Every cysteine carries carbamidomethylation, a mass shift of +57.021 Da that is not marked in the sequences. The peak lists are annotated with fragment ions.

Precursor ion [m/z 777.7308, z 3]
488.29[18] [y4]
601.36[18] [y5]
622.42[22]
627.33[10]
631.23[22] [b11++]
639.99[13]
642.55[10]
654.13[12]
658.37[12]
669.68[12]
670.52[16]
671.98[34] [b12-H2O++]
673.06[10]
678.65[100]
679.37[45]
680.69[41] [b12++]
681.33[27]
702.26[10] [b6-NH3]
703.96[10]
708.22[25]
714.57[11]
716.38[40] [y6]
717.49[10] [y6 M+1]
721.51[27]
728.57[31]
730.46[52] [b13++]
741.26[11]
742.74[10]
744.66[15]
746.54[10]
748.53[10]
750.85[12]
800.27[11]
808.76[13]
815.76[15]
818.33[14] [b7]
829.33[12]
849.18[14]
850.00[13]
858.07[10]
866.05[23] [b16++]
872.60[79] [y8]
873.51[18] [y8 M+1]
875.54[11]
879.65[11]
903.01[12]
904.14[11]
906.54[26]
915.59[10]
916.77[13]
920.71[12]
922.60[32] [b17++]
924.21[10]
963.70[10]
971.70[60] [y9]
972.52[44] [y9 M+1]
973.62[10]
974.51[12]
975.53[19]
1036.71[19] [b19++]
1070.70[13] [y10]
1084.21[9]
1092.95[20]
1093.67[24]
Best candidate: EGEKM(ox)QVNAEEVVVGDLVEIK
How sure: high, 90%
Chemical formula: C99H167N25O37S
Error: +1.3 ppm
Explained intensity: 42%
Bonds covered: 8 of 20
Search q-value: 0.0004
Observed mass: 2330.171 Da
Order taken from the database: E1-V7, N8-E11, V14-G15, V18-E19, I20-K21

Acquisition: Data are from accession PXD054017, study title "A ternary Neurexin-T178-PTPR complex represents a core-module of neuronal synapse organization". The study's record names Mus musculus and Rattus norvegicus. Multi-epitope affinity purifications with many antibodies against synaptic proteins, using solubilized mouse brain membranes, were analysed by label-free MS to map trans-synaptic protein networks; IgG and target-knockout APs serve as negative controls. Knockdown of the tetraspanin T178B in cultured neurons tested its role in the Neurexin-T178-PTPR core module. Conditions of this sample: material: brain membrane fraction; treatment: affinity purification with anti-NRX1A; method: Orbitrap Elite, CID top10. The proteins had been digested by trypsin. How were the ions fragmented? By CID. Fragment masses are of low resolution, good to about 0.5 m/z.